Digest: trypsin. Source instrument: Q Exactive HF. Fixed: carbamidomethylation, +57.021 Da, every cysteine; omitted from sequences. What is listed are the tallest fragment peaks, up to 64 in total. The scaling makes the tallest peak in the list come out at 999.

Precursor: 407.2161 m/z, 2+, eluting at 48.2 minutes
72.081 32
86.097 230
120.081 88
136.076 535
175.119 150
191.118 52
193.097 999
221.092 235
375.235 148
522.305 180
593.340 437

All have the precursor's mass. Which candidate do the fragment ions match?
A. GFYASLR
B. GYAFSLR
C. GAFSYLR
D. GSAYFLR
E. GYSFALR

B: GYAFSLR. The matched b and y ions number 2 for A, 5 for B, 1 for C, 1 for D and 3 for E.

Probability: 99%
Peak identities:
imm(L/I)	86.097
imm(F)	120.081
imm(Y)	136.076
y1	175.119
a2	193.097
b2	221.092
y3	375.235
y4	522.305
y5	593.340